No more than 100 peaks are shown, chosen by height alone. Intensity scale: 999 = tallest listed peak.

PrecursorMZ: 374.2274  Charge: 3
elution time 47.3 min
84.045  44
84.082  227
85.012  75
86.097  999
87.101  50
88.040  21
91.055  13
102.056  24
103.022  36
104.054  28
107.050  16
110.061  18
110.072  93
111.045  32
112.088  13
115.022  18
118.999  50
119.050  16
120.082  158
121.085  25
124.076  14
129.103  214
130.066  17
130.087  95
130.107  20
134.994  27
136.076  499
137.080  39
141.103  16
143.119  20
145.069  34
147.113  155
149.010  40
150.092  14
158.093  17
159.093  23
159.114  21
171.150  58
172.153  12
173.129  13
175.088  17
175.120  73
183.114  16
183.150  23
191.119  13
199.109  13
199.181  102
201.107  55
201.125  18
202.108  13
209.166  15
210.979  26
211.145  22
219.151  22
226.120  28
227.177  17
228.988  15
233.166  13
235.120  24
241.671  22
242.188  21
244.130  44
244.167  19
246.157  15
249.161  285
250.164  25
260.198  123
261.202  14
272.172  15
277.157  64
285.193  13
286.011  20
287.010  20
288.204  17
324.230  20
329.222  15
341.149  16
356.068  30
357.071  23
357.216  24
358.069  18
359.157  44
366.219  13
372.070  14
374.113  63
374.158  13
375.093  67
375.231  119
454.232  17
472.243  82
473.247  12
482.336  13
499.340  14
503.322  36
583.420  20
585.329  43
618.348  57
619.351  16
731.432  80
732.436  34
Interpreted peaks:
- y1 +K, 147.113
- y2 +L, 260.198
- y6, 731.432
- y6++, 366.219
- b2 +LY, 277.157
- b4 +II, 503.322
- b5 +D, 618.348
- y1-H2O, 129.103
- y1-NH3, 130.087
- y2-H2O, 242.188
- y3-H2O, 357.216
- a2, 249.161
- internal II-CO, 199.181
- internal II, 227.177
- internal DK, 244.130
- internal DKD, 359.157
- internal IDKD, 472.243
- immonium K-NH3, 84.082
- immonium L/I, 86.097
- immonium D, 88.040
- immonium Y, 136.076
- immonium L/I 13C, 87.101
- y1-H2O 13C, 130.107
- immonium Y 13C, 137.080
- a2 13C, 250.164
- y2 13C, 261.202
- internal IDKD 13C, 473.247
- b5 13C, 619.351
- y6 13C, 732.436
Ranked matches:
  LYIIDKDLK [99%]
Modifications: none
Elemental formula: C53H89N11O15
Monoisotopic mass: 1119.6540 Da
Precursor mass error: +5.7 ppm
Bond coverage: 6 of 8
Observed mass: 1119.660 Da
Residues whose order the peaks leave open: L1-Y2, K6-D7

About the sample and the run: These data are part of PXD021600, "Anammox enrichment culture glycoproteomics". The study's record names Candidatus Kuenenia stuttgartensis and Candidatus Brocadia sapporoensis. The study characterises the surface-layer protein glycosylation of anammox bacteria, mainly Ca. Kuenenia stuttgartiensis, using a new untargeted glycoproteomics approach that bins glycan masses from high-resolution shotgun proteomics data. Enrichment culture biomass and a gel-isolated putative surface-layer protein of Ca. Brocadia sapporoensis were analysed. Sample details: material: enrichment culture biomass. The proteins were cleaved with trypsin. Instrument: Q Exactive; fragmentation: HCD.